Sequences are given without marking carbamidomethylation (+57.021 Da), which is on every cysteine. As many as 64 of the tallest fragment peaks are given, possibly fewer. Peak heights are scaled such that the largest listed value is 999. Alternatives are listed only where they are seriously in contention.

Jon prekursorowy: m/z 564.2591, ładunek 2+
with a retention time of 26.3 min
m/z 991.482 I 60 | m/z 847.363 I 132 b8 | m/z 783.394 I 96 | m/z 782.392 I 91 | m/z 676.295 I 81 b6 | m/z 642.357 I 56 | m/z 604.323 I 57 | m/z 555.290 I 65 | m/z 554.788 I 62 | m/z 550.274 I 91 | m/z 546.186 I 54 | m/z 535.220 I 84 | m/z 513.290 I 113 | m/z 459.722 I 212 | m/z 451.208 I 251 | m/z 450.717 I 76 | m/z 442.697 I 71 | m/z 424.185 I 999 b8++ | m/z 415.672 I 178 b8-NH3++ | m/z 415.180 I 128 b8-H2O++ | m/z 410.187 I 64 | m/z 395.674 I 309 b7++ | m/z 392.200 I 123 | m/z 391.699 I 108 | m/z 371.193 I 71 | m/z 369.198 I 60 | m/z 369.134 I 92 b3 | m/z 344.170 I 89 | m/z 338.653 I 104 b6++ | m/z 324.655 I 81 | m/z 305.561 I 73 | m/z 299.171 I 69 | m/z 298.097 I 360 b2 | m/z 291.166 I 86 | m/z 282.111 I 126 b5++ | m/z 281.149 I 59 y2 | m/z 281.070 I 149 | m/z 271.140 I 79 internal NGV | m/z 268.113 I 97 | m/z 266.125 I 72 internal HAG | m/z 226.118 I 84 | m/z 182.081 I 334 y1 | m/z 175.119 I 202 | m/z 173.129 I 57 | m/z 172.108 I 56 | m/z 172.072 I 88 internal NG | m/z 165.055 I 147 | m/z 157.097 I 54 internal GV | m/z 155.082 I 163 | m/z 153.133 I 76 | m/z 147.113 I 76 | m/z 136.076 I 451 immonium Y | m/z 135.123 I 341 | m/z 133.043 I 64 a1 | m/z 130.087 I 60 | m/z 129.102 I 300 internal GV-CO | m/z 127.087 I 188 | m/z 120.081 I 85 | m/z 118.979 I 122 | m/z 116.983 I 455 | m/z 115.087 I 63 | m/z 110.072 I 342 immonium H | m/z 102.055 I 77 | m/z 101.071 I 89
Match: CHAGHLNGVY (secure, 99%)
Monoisotopic mass: 1126.4978 Da
Intensity explained: 47%
Bonds covered: 7 of 9
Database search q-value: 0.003
Protein: Fibrinogen gamma chain (Fgg, Q8VCM7)
Residues: 364-373
Observed mass: 1126.504 Da
Peptide ends: one end was not made by the enzyme
Residues whose order the peaks leave open: C1-H2, G4-H5

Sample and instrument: The sample comes from Mus musculus. Sample conditions: treatment: pulsed SILAC heavy lysine diet. Enzyme: trypsin. The fragmentation method was HCD.